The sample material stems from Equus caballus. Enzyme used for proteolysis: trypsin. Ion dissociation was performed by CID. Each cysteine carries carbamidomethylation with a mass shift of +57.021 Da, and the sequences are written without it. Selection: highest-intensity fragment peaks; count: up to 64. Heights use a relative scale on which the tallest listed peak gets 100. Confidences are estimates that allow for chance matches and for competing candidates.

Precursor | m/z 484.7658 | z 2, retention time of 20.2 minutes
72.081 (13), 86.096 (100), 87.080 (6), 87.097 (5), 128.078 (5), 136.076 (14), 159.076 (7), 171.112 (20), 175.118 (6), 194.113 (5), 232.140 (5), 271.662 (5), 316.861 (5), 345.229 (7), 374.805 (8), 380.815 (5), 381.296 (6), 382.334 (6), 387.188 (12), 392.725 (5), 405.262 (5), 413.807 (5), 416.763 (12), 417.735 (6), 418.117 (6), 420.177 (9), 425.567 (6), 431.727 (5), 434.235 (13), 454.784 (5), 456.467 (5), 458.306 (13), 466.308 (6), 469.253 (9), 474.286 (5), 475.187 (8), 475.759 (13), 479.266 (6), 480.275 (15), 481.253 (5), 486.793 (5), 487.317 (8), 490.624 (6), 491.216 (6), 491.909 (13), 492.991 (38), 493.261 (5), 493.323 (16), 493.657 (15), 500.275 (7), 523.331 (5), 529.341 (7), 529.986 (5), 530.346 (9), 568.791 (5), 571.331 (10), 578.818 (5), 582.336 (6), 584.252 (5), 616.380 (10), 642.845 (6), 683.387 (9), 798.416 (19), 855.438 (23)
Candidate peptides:
  IGDTIFFR, very strong, 99%
Calculated monoisotopic mass: 967.5127 Da
Precursor mass error: +4.5 ppm
Explained intensity: 35%
Backbone bonds with an ion: 6 of 7
Protein match: NADH-cytochrome b5 reductase (CYB5R2, F7DV24)
Residues: 147-154
Order taken from the database: none
Annotated peaks: 86.096 [Imm-L/I], 855.438 [y7], 171.112 [b2], 798.416 [y6], 475.759 [precursor-H2O(2+)], 387.188 [b4], 683.387 [y5], 469.253 [y3], 500.275 [b5], 582.336 [y4], 175.118 [y1]